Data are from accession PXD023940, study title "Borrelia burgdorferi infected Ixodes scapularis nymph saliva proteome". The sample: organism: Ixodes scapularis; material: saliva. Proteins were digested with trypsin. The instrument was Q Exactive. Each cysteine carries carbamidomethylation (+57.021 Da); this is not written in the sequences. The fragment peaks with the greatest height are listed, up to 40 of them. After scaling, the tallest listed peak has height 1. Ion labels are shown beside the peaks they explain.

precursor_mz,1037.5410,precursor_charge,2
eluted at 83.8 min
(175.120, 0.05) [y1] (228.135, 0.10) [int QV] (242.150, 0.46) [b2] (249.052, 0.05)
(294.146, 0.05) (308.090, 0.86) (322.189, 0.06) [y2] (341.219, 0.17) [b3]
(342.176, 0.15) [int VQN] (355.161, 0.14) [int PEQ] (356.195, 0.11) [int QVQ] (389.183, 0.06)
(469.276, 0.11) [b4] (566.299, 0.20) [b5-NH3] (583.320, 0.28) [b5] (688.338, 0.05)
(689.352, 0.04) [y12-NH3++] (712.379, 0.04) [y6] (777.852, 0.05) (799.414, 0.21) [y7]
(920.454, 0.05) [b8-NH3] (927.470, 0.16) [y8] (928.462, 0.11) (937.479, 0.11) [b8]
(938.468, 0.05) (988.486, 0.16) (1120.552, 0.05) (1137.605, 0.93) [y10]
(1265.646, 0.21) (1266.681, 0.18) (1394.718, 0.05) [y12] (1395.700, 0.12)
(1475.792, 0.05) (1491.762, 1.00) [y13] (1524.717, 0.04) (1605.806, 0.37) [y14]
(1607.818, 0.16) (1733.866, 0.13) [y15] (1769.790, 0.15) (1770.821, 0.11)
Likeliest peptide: LQVQNPEQPLQSSGFVFR
Reliability: 99%
Mods: none | Mass error: +1.5 ppm | Protein's organism: Ixodes scapularis | Stretches of unproven order: L1-Q2, E7-Q8, P9-L10, S13-V16